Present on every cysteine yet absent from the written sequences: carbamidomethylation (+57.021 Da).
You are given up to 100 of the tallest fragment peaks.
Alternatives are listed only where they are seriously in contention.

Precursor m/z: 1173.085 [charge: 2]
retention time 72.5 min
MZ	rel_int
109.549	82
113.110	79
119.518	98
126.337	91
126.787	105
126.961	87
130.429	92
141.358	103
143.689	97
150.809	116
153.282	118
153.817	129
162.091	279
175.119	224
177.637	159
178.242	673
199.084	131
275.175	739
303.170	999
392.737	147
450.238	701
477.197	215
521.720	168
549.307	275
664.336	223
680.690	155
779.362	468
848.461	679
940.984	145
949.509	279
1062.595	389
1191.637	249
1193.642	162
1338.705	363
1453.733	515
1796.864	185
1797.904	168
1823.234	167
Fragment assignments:
m/z 175.119: y1+
m/z 275.175: a2+
m/z 303.170: b2+
m/z 450.238: b3+
m/z 477.197: int. FVDD
m/z 549.307: b4+
m/z 664.336: b5+
m/z 779.362: b6+
m/z 848.461: y8+
m/z 949.509: y9+
m/z 1062.595: y10+
m/z 1191.637: y11+
m/z 1338.705: y12+
m/z 1453.733: y13+
m/z 1796.864: y16+
Best candidate: [+26.0157]-IYFVDDIDFELTPLASAYAR
Assignment confidence: strong, 90%
Calculated monoisotopic mass: 2344.1627 Da | Intensity explained: 65% | Cleavages seen: 12 of 19 | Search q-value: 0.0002 | Observed mass: 2344.155 Da | Residues the ladder does not order: I1-Y2, P13-A19

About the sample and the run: Source organism: Prevotella intermedia ATCC 25611 = DSM 20706. Anaerobic culture 24 h; membrane, vesicle and culture fluid fractions; partial TFMS deglycosylation; SDS-PAGE into 12 gel segments, in-gel trypsin digestion; nanoLC-MS/MS on Orbitrap Fusion Lumos with FAIMS (-25/-45 V), HCD and targeted CID. Experimental condition: strain: ATCC 25611; medium: brain-heart infusion and tryptic soy broth with hemin, vitamin K and cysteine; time: 24 h growth. The enzyme used for digestion was trypsin. Acquisition was done on Orbitrap Fusion Lumos.